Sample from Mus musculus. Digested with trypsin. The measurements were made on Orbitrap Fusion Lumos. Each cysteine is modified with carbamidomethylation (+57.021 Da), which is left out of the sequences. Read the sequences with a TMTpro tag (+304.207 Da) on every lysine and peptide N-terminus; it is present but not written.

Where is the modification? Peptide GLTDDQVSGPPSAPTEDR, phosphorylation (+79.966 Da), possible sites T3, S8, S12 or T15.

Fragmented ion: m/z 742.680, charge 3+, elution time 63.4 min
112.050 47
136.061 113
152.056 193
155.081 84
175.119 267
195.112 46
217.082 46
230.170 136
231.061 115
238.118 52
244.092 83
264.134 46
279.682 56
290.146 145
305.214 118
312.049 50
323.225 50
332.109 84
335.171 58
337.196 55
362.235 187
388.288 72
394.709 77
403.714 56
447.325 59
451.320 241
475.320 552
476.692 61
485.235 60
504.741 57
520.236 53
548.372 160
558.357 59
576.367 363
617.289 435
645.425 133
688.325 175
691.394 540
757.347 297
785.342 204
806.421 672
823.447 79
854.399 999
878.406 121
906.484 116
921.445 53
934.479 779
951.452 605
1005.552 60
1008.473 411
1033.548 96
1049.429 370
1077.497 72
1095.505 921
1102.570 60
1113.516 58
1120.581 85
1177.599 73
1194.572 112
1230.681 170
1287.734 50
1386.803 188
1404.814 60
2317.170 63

Looking at y4 at 520.236, y5 at 617.289 and y6 at 688.325, the match is with S12, not with T15. The modification must be on S12, not on S8, to fit y9 at 1049.429, b8 at 1120.581 and b9 at 1177.599. The fragment evidence, b4 at 691.394, b5 at 806.421 and b6 at 934.479, agrees with S12 but not with T3. Result: site S12, GLTDDQVSGPPS[Phospho]APTEDR.

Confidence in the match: firm, 99%
Fragment assignments: int. GP 155.08 | y1 175.12 | int. PP 195.11 | int. TD 217.08 | int. DD 231.06 | int. DQ 244.09 | y2 290.15 | tag ion 305.21 | int. TDD 332.11 | b1 362.24 | a2 447.33 | b2 475.32 | y8²⁺ 476.69 | y10-H3PO4²⁺ 504.74 | y4 520.24 | a3 548.37 | b3-H2O 558.36 | b3 576.37 | y5 617.29 | y6 688.33 | b4 691.39 | y7-H3PO4 757.35 | b5 806.42 | y8-H3PO4 854.40 | a6 906.48 | b6 934.48 | y9-H3PO4 951.45 | a7 1005.55 | y10-H3PO4 1008.47 | b7 1033.55 | y9 1049.43 | y11-H3PO4 1095.51 | b8-H2O 1102.57 | precursor²⁺ 1113.52 | b8 1120.58 | b9 1177.60 | y12-H3PO4 1194.57